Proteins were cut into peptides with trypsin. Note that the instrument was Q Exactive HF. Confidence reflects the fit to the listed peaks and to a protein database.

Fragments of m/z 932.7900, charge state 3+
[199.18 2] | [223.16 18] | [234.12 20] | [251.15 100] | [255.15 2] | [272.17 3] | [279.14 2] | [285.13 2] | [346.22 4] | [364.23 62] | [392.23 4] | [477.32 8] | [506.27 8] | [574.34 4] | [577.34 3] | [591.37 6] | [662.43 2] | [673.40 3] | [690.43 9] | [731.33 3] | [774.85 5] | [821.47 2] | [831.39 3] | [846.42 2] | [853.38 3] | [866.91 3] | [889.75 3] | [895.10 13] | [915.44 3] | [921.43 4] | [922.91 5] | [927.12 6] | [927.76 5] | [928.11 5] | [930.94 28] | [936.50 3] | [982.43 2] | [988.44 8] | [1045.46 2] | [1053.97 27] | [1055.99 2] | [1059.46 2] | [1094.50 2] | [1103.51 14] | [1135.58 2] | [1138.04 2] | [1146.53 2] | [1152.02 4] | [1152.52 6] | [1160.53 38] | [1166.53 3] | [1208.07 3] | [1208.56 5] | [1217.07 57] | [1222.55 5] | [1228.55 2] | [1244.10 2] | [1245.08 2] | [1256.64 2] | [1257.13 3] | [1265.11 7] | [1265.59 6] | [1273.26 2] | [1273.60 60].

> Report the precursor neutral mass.
2795.348 Da, found by subtracting 1.00728 from the m/z and multiplying the difference by 3.

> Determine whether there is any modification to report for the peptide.
Negative.

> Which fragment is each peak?
223.16 = a2; 251.15 = b2; 255.15 = y2-NH3; 272.17 = y2; 346.22 = b3-H2O; 364.23 = b3; 477.32 = b4; 506.27 = y4; 574.34 = b5-NH3; 591.37 = b5; 662.43 = a6; 673.40 = b6-NH3; 690.43 = b6; 731.33 = y12^2; 774.85 = y13^2; 821.47 = b7; 831.39 = y14^2; 853.38 = y7; 866.91 = y15^2; 927.12 = parent-NH3^3; 930.94 = y16^2; 936.50 = b8; 982.43 = y8; 988.44 = y17^2; 1045.46 = y18-NH3^2; 1053.97 = y18^2; 1094.50 = y19-H2O^2; 1103.51 = y19^2; 1135.58 = b10; 1152.02 = y20-NH3^2; 1152.52 = y20-NH3^2 iso1; 1160.53 = y20^2; 1208.07 = y21-H2O^2; 1208.56 = y21-NH3^2; 1217.07 = y21^2; 1265.11 = y22-NH3^2; 1273.60 = y22^2

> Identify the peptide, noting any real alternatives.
{"LHILNVMDQAISGHREEMSEYAPR": 0.99}